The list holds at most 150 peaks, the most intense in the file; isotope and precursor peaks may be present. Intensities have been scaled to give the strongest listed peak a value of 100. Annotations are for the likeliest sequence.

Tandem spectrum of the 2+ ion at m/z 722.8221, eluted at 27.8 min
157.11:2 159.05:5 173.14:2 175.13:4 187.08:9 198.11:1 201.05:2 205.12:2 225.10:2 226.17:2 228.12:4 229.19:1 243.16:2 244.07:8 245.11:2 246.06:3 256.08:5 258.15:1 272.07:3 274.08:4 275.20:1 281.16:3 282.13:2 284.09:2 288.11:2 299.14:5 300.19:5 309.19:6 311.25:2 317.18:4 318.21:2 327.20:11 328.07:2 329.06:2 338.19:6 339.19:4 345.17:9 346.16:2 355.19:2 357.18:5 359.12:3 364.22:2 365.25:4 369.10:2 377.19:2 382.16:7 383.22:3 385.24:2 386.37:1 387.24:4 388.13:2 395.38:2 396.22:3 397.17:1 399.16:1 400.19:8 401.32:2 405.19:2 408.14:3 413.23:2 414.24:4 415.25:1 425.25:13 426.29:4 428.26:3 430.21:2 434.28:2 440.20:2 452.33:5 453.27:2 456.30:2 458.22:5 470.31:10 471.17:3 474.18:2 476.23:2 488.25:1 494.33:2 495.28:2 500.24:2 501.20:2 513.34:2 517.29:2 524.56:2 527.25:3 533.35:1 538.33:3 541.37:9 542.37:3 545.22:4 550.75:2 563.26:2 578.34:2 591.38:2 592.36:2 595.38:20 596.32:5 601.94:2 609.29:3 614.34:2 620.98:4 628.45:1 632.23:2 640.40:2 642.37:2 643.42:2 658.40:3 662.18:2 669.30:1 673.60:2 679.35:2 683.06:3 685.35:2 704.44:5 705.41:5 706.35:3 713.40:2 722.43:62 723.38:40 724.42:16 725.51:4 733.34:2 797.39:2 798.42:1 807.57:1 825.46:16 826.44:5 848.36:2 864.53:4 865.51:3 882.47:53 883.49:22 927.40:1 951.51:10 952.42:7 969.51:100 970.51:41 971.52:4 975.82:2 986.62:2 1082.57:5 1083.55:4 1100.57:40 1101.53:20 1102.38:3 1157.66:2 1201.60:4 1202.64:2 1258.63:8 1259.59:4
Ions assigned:
y1+ +R	175.13
y2+ +Y	338.19
y3+ +S	425.25
y4+ +L	538.33
y5+ +G	595.38
y7+ +TE	825.46
y8+ +G	882.47
y9+ +S	969.51
y10+ +M	1100.57
y11+ +T	1201.60
y12+ +G	1258.63
b2+ +AD	187.08
b3+ +G	244.07
b4+ +T	345.17
b5+ +M	476.23
y8-H2O+	864.53
y9-H2O+	951.51
y10-H2O+	1082.57
b4-H2O+	327.20
b5-H2O+	458.22
b6-H2O+	545.22
a2+	159.05
a4+	317.18
y3+ isotope	426.29
y5+ isotope	596.32
y7+ isotope	826.44
y8+ isotope	883.49
y9+ isotope	970.51
y10+ isotope	1101.53
y11+ isotope	1202.64
y12+ isotope	1259.59
Candidate sequences:
1. ADGTMSGTEGLSYR | 99%
Theoretical neutral mass: 1443.6300 Da; Precursor error: -0.2 ppm; Explained intensity: 52%; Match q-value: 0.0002; Residues whose order the peaks leave open: A1-D2, T8-E9

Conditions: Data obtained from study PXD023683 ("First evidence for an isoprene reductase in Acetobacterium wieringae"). Recorded for this sample: organism: enrichment culture (Acetobacterium wieringae and Comamonas sp.); material: cells; medium: H2/bicarbonate minimal medium; treatment: no isoprene; time: 10 days. Peptides were generated by digestion with trypsin. Mass spectrometer: Orbitrap Fusion Lumos. Fragmentation method: HCD. Low-resolution MS/MS; allow 0.5 m/z on fragment masses.